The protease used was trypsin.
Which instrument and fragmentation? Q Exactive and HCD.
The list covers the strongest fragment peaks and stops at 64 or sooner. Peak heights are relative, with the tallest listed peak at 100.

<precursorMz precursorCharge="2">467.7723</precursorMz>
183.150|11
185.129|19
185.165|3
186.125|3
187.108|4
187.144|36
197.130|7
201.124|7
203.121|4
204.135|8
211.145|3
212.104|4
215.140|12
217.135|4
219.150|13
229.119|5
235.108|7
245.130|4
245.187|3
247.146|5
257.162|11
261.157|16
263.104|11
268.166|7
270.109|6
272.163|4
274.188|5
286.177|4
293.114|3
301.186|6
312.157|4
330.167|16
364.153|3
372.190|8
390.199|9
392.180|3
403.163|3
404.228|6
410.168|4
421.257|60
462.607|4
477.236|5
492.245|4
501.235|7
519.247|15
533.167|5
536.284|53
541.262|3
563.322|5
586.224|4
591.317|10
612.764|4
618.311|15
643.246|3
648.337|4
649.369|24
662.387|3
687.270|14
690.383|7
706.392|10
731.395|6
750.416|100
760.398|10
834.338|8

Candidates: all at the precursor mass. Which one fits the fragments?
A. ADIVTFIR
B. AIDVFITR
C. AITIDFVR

C, namely AITIDFVR. Matched b and y ions per candidate: 0 for A, 2 for B and 7 for C.

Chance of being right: 99%
Fragment matches:
ion	m/z
b_2	185.129
int IT-CO	187.144
int IT-H2O	197.130
int ID-CO	201.124
int IT	215.140
int FV-CO	219.150
int ID	229.119
int DF-CO	235.108
int FV	247.146
y_2-NH3	257.162
int DF	263.104
b_3-H2O	268.166
y_2	274.188
b_3	286.177
int TID-H2O	312.157
int TID	330.167
y_3-NH3	404.228
y_3	421.257
int TIDF	477.236
y_4	536.284
y_5	649.369
y_6	750.416